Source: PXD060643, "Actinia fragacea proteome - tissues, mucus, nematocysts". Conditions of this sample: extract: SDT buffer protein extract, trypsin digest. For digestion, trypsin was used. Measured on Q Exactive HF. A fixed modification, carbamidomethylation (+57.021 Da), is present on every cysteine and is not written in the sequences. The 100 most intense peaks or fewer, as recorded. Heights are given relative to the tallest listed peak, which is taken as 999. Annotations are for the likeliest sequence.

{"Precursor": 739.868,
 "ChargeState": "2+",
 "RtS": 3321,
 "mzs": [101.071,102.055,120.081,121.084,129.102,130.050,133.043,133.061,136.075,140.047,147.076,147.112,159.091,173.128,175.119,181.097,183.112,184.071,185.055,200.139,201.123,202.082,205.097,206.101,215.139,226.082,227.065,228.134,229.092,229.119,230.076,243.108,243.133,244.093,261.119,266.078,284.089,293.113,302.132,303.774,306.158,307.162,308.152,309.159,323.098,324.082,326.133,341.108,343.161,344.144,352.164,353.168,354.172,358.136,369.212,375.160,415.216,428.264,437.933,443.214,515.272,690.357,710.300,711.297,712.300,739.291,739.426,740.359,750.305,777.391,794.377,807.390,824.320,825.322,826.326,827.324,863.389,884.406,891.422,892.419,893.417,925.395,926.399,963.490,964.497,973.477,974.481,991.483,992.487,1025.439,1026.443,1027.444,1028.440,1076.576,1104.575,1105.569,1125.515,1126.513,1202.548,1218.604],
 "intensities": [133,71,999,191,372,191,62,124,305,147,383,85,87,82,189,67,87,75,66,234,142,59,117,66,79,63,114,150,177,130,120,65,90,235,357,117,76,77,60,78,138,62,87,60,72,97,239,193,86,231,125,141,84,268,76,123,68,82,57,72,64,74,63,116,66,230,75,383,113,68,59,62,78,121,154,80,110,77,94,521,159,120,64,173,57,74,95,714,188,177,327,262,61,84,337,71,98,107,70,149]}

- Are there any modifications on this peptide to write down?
  No, none to report.

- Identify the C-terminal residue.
  Q, glutamine.

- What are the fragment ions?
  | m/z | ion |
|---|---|
| 147.076 | y1 |
| 261.119 | y2 |
| 375.160 | y3 |
| 428.264 | b3 |
| 690.357 | b5 |
| 777.391 | b6 |
| 892.419 | b7 |
| 991.483 | b8 |
| 1104.575 | b9 |
| 1218.604 | b10 |
| 130.050 | y1-NH3 |
| 243.108 | y2-H2O |
| 244.093 | y2-NH3 |
| 358.136 | y3-NH3 |
| 973.477 | b8-H2O |
| 963.490 | a8 |
| 1076.576 | a9 |
| 302.132 | internal SDV |
| 415.216 | internal SDVI |
| 101.071 | Q immonium |
| 120.081 | F immonium |
| 159.091 | W immonium |
| 121.084 | F immonium+i |
| 893.417 | b7+i |
| 964.497 | a8+i |
| 992.487 | b8+i |
| 1105.569 | b9+i |

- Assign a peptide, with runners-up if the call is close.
  #1 KIWFDSDVINNQ - 0.99

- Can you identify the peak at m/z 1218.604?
  Identity of m/z 1218.604: b10 - the first 10 residues (KIWFDSDVIN), charge 1+.

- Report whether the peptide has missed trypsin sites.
  1, on the C-terminal side of K1.